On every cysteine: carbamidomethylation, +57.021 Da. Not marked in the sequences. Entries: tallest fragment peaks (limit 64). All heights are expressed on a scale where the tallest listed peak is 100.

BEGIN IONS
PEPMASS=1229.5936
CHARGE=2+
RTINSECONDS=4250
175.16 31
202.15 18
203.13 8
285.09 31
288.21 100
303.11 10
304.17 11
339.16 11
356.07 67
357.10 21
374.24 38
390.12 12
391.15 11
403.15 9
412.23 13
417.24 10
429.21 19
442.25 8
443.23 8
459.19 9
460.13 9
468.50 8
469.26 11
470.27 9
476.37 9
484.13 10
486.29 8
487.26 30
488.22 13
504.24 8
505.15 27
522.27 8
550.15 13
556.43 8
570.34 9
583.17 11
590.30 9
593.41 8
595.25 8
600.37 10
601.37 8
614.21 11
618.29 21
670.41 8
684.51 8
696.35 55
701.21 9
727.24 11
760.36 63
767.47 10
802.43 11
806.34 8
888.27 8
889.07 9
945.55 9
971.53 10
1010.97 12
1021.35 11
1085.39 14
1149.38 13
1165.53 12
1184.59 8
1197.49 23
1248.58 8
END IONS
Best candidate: NSTAMLTTFNEVNM(+15.99)KPIM(+15.99)DLR
Match confidence: almost certain
Chemical formula: C103H172N28O35S3
Bonds covered: 13 of 20
Measured neutral mass: 2457.173 Da
Annotation:
175.16 y1
288.21 y2
403.15 y3
550.15 y4
760.36 y6
888.27 y7
1149.38 y9
1248.58 y10
202.15 b2
303.11 b3
374.24 b4
505.15 b5
618.29 b6
285.09 b3-18
356.07 b4-18
487.26 b5-18
600.37 b6-18
701.21 b7-18
802.43 b8-18
590.30 a6

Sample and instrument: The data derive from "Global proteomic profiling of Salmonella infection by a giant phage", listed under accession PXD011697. Sample source (organism): Salmonella phage SPN3US. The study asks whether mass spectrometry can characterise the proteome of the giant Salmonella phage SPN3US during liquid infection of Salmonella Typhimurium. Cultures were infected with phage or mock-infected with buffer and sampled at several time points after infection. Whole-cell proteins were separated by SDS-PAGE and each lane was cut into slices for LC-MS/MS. Recorded for this sample: material: cells; medium: M9CA medium with glucose. The peptides come from proteins digested with trypsin. Tandem mass spectra were obtained on Orbitrap Fusion Lumos. Fragment tolerance: 0.5 m/z.